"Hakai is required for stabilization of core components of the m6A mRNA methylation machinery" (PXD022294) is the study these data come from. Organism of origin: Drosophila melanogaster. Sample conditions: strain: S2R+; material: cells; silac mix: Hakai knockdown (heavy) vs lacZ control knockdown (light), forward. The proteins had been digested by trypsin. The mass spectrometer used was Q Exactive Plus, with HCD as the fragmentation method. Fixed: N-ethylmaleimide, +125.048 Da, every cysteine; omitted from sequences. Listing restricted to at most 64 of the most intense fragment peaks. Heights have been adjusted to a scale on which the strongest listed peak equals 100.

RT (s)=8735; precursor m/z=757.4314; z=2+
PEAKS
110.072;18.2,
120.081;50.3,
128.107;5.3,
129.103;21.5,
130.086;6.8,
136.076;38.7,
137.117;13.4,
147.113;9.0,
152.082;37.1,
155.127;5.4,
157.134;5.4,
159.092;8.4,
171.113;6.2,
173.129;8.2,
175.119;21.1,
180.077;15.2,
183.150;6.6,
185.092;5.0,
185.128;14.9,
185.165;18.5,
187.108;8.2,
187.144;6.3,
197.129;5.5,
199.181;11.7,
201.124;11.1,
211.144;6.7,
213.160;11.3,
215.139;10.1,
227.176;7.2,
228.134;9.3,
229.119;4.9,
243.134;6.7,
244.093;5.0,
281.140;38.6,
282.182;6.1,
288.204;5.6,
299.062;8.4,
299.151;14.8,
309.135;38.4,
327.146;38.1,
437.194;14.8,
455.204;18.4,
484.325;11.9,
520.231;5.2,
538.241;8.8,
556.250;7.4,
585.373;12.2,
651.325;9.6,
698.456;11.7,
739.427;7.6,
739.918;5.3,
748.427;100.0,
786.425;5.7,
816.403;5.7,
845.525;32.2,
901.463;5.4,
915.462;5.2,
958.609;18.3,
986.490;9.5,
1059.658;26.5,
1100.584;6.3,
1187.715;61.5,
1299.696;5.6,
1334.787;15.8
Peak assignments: y1 +R at 175.119 | y4 +PLV at 484.325 | y5 +T at 585.373 | y6 +L at 698.456 | y7 +F at 845.525 | y8 +I at 958.609 | y9 +T at 1059.658 | y10 +Q at 1187.715 | y11 +F at 1334.787 | b1 +(ac)-H at 180.077 | b2 +F at 327.146 | b3 +Q at 455.204 | b4 +T at 556.250 | b6 +IF at 816.403 | b2-H2O at 309.135 | b3-H2O at 437.194 | b4-H2O at 538.241 | b5-H2O at 651.325 | a1 at 152.082 | a2 at 299.151 | prec-H2O++ at 748.427 | internal PL-CO at 183.150 | internal LV-CO at 185.165 | internal TI-CO at 187.144 | internal TI-H2O at 197.129 | internal PL at 211.144 | internal LV at 213.160 | internal TI at 215.139 | Imm-H at 110.072 | Imm-F at 120.081
First choice: (ac)-HFQTIFLTPLVR, probability 85%
Molecular formula: C73H112N18O17
Monoisotopic mass: 1512.8453 Da
Share of listed intensity explained: 67%
Backbone bonds with an ion: 9 of 11
Protein match: Guanine nucleotide-binding protein-like 1 (Ns4, Q9VIJ9)
Taxon: Drosophila melanogaster
Precursor neutral mass: 1512.848 Da
Residues the ladder does not order: P9-V11